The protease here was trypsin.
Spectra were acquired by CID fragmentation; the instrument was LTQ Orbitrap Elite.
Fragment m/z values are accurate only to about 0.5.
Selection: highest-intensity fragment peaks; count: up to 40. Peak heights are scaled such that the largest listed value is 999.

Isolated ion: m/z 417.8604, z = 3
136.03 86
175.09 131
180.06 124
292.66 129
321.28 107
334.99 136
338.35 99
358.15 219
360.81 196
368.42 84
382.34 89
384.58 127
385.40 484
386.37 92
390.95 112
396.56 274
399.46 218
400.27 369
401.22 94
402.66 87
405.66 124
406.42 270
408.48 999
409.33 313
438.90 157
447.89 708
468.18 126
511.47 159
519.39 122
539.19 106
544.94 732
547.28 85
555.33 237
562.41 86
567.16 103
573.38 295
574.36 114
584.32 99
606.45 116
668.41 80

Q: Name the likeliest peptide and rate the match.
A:
  YGHPELSM(ox)SSK | almost certain, 99%

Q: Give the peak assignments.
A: 136.03 -> imm Y, 292.66 -> b5^2, 321.28 -> y3, 334.99 -> y6^2, 358.15 -> b3, 399.46 -> y7^2, 447.89 -> y8^2, 468.18 -> y4, 544.94 -> y10^2, 555.33 -> y5, 584.32 -> b5, 668.41 -> y6

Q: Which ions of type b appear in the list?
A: b3 and b5.

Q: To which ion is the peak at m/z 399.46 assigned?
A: The peak at m/z 399.46 is y7^2: the last 7 residues (ELSMSSK), charge 2+.

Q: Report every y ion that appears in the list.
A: y3, y4, y5, y6, y7, y8 and y10.

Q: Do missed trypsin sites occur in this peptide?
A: No, none.